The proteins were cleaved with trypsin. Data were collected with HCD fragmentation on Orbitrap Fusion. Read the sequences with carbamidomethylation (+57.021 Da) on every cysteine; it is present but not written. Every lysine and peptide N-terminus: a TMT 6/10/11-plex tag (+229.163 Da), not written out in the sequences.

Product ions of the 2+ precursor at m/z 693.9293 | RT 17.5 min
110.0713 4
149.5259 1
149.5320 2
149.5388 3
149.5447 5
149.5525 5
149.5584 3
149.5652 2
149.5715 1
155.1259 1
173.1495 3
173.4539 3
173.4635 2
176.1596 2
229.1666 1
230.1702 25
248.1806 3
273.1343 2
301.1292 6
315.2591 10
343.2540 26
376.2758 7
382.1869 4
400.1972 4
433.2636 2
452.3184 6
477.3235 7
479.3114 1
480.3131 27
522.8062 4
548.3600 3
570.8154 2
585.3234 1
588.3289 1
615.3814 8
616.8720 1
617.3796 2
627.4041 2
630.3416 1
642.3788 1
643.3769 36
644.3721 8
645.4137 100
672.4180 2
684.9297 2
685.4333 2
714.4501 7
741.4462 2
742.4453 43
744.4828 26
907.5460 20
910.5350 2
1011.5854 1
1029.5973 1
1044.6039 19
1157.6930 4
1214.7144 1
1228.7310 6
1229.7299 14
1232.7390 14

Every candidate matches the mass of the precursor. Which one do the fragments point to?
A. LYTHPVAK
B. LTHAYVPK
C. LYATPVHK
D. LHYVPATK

Answer: D (LHYVPATK).

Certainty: 99%
Annotation:
- y1, 376.2758
- y2, 477.3235
- y3, 548.3600
- y4, 645.4137
- y5, 744.4828
- y6, 907.5460
- y7, 1044.6039
- y7²⁺, 522.8062
- b1, 343.2540
- b2, 480.3131
- b3, 643.3769
- b4, 742.4453
- b6, 910.5350
- b7, 1011.5854
- y4-H2O, 627.4041
- a1, 315.2591
- a2, 452.3184
- a3, 615.3814
- a4, 714.4501
- precursor-H2O²⁺, 684.9297
- int. HY-CO, 273.1343
- int. HY, 301.1292
- int. HYV, 400.1972
- imm(H), 110.0713
- tag ion, 230.1702
- precursor-H2O²⁺ M+1, 685.4333